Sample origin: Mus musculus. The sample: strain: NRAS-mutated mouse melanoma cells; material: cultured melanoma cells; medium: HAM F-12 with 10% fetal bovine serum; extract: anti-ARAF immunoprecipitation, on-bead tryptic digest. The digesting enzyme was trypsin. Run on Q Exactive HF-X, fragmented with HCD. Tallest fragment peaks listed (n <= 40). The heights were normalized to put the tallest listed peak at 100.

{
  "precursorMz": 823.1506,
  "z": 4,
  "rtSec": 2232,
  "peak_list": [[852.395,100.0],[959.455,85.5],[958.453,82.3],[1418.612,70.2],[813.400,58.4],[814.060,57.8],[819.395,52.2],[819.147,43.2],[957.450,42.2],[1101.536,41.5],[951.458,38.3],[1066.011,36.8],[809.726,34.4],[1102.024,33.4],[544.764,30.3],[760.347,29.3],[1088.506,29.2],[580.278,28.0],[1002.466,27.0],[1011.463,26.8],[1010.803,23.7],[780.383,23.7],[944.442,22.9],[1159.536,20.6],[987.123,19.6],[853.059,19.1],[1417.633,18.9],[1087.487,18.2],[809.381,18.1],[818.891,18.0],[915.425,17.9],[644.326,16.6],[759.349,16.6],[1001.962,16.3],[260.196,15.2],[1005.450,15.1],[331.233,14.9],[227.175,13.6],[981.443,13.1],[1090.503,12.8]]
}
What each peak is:
m/z 260.20: y2 +IK
m/z 331.23: y3 +A
m/z 1090.50: y9
m/z 944.44: y17^2+
m/z 1001.96: y18^2+ +D
m/z 1066.01: y19^2+ +K
m/z 1101.54: y20^2+ +A
m/z 780.38: y21^3+ +H
m/z 813.40: y22^3+ +V
m/z 852.40: b7
m/z 951.46: b8 +V
m/z 1088.51: b9 +H
m/z 544.76: b9^2+
m/z 580.28: b10^2+ +A
m/z 644.33: b11^2+ +K
m/z 809.38: b14^2+ +DNT
m/z 853.06: b23^3+
m/z 987.12: b26^3+ +WSE
m/z 1010.80: b27^3+ +A
m/z 1159.54: y10-H2O
m/z 818.89: precursor-NH3^4+
m/z 819.15: precursor-NH3^4+ M+1
m/z 819.40: precursor-NH3^4+ M+2
m/z 1002.47: y18^2+ M+1
Match: NHIRTDDVHAKDNTRPGANSPEMWSEAIK - very likely
Mods: none; Formula: C138H217N45O47S; Share of listed intensity explained: 56%; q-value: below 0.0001; Protein: ATP-dependent RNA helicase DDX1 (Ddx1, Q91VR5); Observed mass: 3288.573 Da; Order taken from the database: N1-D7, N13-T14, R15-S20, P21-M23, W24-E26, I28-K29